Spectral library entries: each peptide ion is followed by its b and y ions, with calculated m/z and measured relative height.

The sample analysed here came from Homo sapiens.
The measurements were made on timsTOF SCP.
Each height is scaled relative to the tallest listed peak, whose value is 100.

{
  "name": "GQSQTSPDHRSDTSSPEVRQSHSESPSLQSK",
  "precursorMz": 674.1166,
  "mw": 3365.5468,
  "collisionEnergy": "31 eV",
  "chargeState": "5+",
  "peaks": {"234.145": [87.84, "y2"], "273.119": [64.99, "b3"], "330.190": [94.29, "y6++"], "502.226": [55.71, "b5"], "547.752": [60.01, "b10++"], "550.273": [100.00, "y10++"], "648.782": [63.57, "b12++"], "657.818": [76.42, "y12++"], "659.372": [63.57, "y6"], "746.404": [57.13, "y7"], "875.447": [76.42, "y8"], "962.479": [53.56, "y9"]}
}

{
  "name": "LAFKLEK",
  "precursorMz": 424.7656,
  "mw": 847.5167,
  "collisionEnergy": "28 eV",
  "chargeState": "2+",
  "peaks": {"276.155": [56.40, "y2"], "389.239": [100.00, "y3"], "460.292": [47.68, "b4"], "517.334": [37.21, "y4"], "573.376": [25.59, "b5"], "664.403": [59.86, "y5"], "702.419": [54.05, "b6"], "735.440": [55.22, "y6"]}
}

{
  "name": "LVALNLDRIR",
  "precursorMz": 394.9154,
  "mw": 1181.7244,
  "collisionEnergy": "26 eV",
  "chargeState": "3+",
  "peaks": {"444.304": [60.01, "y3"], "450.275": [76.90, "y7++"], "485.793": [100.00, "y8++"], "535.327": [100.00, "y9++"], "786.458": [41.53, "y6"], "899.542": [58.45, "y7"]}
}

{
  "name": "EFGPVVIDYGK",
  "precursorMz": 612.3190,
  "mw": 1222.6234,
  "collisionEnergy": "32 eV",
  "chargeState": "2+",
  "peaks": {"277.118": [57.81, "b2"], "367.198": [69.48, "y3"], "482.225": [50.00, "y4"], "595.309": [74.02, "y5"], "629.329": [79.88, "b6"], "694.377": [100.00, "y6"], "793.445": [24.67, "y7"], "890.498": [43.51, "y8"], "947.520": [33.11, "y9"]}
}

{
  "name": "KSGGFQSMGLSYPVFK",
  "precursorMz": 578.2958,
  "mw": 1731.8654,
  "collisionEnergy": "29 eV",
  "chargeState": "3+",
  "peaks": {"294.181": [69.48, "y2"], "330.177": [48.05, "b4"], "393.250": [57.13, "y3"], "440.703": [81.15, "b9++"], "455.755": [64.94, "y8++"], "477.246": [69.48, "b5"], "490.302": [51.32, "y4"], "605.304": [53.22, "b6"], "653.366": [29.22, "y5"], "692.336": [100.00, "b7"], "720.353": [87.65, "b14++"], "740.398": [66.21, "y6"], "823.377": [55.18, "b8"], "853.482": [97.41, "y7"], "880.398": [27.27, "b9"], "910.503": [27.93, "y8"], "1080.514": [33.11, "b11"], "1128.576": [13.64, "y10"]}
}

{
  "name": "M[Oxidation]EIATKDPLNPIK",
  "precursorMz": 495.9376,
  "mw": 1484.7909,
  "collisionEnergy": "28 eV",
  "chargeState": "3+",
  "peaks": {"341.218": [56.20, "y6++"], "357.250": [67.58, "y3"], "390.169": [45.41, "b3"], "462.779": [91.89, "y8++"], "471.293": [82.71, "y4"], "513.303": [63.77, "y9++"], "548.822": [31.35, "y10++"], "584.377": [59.47, "y5"], "605.364": [55.66, "y11++"], "669.885": [29.74, "y12++"], "681.429": [100.00, "y6"], "796.456": [61.08, "y7"], "805.376": [37.84, "b7"], "924.551": [31.35, "y8"], "1129.556": [55.13, "b10"]}
}

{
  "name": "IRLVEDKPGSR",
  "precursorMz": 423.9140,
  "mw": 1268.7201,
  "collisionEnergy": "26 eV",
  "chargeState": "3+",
  "peaks": {"208.616": [23.17, "y4++"], "262.151": [25.42, "y2"], "270.192": [15.67, "b2"], "272.664": [19.78, "y5++"], "319.172": [30.93, "y3"], "330.177": [11.87, "y6++"], "383.277": [15.54, "b3"], "416.225": [100.00, "y4"], "427.758": [12.43, "b7++"], "444.233": [17.52, "y8++"], "482.345": [25.42, "b4"], "544.320": [18.64, "y5"], "611.388": [40.11, "b5"], "659.347": [7.20, "y6"], "726.414": [37.99, "b6"], "788.390": [6.92, "y7"], "854.509": [10.45, "b7"], "887.458": [8.05, "y8"]}
}

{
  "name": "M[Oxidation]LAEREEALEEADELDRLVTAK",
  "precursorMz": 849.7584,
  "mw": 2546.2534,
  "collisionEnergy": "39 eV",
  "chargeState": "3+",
  "peaks": {"261.127": [61.28, "b2"], "332.164": [53.17, "b3"], "344.229": [72.85, "y6++"], "522.806": [62.99, "y9++"], "615.838": [100.00, "y11++"], "617.308": [50.29, "b5"], "802.478": [36.43, "y7"], "915.562": [25.44, "y8"], "1044.605": [38.16, "y9"], "1065.505": [47.97, "b18++"], "1488.754": [5.20, "y13"]}
}

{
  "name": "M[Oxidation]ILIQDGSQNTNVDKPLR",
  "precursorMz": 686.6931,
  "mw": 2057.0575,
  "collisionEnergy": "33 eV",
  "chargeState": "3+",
  "peaks": {"261.127": [29.13, "b2"], "374.211": [93.26, "b3"], "385.256": [30.81, "y3"], "487.295": [43.04, "b4"], "513.351": [100.00, "y4"], "636.339": [37.96, "y11++"], "664.849": [47.27, "y12++"], "722.363": [33.76, "y13++"], "730.380": [24.48, "b6"], "786.392": [71.29, "y14++"], "841.489": [29.54, "y7"], "842.934": [62.01, "y15++"], "899.476": [44.31, "y16++"], "942.537": [3.80, "y8"], "956.018": [42.19, "y17++"], "1056.580": [19.84, "y9"]}
}

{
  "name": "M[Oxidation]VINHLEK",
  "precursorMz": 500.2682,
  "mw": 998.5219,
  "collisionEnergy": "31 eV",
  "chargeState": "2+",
  "peaks": {"247.111": [55.08, "b2"], "276.155": [51.71, "y2"], "360.195": [74.17, "b3"], "389.239": [65.97, "y3"], "526.298": [51.03, "y4"], "611.297": [57.81, "b5"], "640.341": [100.00, "y5"], "724.381": [67.33, "b6"], "753.425": [89.11, "y6"], "852.494": [27.88, "y7"], "853.424": [51.03, "b7"]}
}

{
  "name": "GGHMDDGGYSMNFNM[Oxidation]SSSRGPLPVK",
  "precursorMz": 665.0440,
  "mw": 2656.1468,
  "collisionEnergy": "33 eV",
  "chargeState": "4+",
  "peaks": {"246.181": [34.84, "y2"], "343.234": [60.60, "y3"], "364.127": [55.57, "b8++"], "383.150": [12.12, "b4"], "498.177": [57.57, "b5"], "514.298": [63.13, "y10++"], "554.695": [95.95, "b11++"], "587.816": [55.57, "y11++"], "610.392": [63.62, "y6"], "611.716": [51.51, "b12++"], "613.203": [29.81, "b6"], "644.838": [50.49, "y12++"], "670.225": [50.49, "b7"], "685.250": [34.84, "b13++"], "718.372": [76.27, "y13++"], "727.246": [54.54, "b8"], "775.393": [100.00, "y14++"], "840.913": [37.89, "y15++"], "853.525": [29.30, "y8"], "884.429": [78.81, "y16++"], "890.310": [33.33, "b9"], "965.961": [44.95, "y17++"], "977.342": [30.81, "b10"], "1027.589": [22.73, "y10"], "1222.425": [31.81, "b12"]}
}